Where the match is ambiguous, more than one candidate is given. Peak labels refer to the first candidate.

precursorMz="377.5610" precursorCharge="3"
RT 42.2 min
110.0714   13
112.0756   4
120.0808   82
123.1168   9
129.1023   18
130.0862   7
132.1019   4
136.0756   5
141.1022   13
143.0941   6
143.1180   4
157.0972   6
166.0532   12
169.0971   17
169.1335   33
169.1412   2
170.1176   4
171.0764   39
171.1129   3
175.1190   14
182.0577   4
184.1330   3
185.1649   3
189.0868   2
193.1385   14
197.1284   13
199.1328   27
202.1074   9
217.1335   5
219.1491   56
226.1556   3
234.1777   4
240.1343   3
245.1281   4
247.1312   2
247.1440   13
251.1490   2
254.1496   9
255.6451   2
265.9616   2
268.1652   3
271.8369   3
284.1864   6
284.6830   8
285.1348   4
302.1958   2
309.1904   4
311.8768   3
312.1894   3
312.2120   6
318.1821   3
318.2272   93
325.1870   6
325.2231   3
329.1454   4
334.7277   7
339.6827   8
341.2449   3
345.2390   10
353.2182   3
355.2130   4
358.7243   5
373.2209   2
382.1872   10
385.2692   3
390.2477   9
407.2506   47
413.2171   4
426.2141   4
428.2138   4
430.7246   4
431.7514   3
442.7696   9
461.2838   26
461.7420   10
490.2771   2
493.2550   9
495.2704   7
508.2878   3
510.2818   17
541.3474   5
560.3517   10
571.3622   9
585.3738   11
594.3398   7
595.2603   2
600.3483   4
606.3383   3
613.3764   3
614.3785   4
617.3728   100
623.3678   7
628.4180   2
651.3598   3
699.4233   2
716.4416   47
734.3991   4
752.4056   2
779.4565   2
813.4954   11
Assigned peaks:
120.0808 → F immonium
129.1023 → internal VG-CO
141.1022 → internal AP-CO
143.1180 → internal VA-CO
157.0972 → internal VG
169.0971 → internal AP
169.1335 → internal PV-CO
171.1129 → internal VA
175.1190 → y1
197.1284 → internal PV
219.1491 → a2
247.1440 → b2
254.1496 → internal PVG
268.1652 → internal VAP
271.8369 → y8+++
309.1904 → y6++
318.1821 → b3
325.1870 → internal APVG
353.2182 → internal PVGV
358.7243 → y7++
373.2209 → y3-NH3
390.2477 → y3
407.2506 → y8++
442.7696 → y9++
461.2838 → y4
560.3517 → y5
600.3483 → y6-NH3
617.3728 → y6
716.4416 → y7
813.4954 → y8
ID: FVAPVGVASKR
Assignment confidence: very strong, 99%
Other possibilities: none in contention
PTMs: none
Calculated mass: 1129.6608 Da
Precursor error: +0.3 ppm
Explained intensity: 53%
Bond coverage: 8 of 10
Protein: Ladinin-1 (LAD1, O00515)
Position in protein: 432-442
Taxon: Homo sapiens

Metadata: Sample source (organism): Homo sapiens. Conditions of this sample: extract: HLA-I bound peptides (immunoprecipitation). Proteolytic digestion was not part of the sample preparation. Mass spectrometer Orbitrap Fusion Lumos, fragmentation HCD.